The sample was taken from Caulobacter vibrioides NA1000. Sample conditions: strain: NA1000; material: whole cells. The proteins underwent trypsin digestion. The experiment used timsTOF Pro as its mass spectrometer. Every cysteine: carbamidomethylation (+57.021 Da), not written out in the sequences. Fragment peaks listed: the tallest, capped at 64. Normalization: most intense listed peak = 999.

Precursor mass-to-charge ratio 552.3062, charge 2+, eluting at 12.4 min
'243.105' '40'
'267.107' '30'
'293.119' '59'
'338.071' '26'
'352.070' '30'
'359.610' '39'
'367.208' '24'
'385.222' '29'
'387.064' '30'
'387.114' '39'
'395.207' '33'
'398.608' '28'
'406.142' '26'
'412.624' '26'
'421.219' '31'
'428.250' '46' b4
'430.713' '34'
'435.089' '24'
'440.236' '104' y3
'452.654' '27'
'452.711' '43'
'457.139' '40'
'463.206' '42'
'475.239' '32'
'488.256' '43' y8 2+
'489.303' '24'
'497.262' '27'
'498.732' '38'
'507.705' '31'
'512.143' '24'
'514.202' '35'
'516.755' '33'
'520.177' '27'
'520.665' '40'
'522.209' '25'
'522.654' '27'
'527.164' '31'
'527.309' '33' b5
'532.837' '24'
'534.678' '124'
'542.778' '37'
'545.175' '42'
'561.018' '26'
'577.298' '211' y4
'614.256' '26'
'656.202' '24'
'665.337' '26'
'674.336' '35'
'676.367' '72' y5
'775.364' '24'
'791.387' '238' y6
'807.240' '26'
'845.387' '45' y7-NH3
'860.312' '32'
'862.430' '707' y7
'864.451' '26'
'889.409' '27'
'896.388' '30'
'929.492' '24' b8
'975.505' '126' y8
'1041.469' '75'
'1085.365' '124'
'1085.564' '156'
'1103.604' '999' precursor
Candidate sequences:
#1 KLADVHQHR: firm, 99%
Calculated mass: 1102.5996 Da
Matched intensity: 57%
Protein match: Acyl-CoA dehydrogenase (CCNA_03184, A0A0H3CAZ0)
Position in protein: 54-62
Species: Caulobacter vibrioides
Observed mass: 1102.598 Da